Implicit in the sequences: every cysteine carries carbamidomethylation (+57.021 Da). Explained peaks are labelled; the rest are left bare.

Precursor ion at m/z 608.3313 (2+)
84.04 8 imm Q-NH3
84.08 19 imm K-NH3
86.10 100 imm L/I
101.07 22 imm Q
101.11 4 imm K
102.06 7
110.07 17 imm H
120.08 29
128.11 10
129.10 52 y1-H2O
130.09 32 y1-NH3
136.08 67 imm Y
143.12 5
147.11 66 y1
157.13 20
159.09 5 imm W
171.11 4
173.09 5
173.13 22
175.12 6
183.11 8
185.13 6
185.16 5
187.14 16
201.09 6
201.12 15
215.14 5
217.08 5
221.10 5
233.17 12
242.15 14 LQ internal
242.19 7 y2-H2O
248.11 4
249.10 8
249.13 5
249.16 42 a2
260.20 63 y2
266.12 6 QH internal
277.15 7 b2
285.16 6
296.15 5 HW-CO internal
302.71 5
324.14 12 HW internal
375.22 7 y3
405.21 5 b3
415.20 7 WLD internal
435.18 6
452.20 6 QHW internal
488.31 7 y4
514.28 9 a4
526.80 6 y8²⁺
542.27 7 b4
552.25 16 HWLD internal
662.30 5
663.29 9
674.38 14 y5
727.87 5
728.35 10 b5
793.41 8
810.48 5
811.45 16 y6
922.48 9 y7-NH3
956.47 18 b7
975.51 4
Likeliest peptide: YLQHWLDLK 99%
Modifications: none | Monoisotopic mass: 1214.6448 Da | Precursor mass error: +2.7 ppm | Intensity explained: 73% | Backbone bonds with an ion: 8 of 8 | Protein: Phosphoenolpyruvate carboxykinase [GTP] (pck-2, O02286) | Residues: 525-533 | Taxon: Caenorhabditis elegans | Observed mass: 1214.648 Da

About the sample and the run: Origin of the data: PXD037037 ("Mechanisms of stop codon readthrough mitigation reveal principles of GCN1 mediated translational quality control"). The study's record names Caenorhabditis elegans and Homo sapiens. The sample was digested using trypsin. Note that the data were acquired on Q Exactive HF with HCD fragmentation.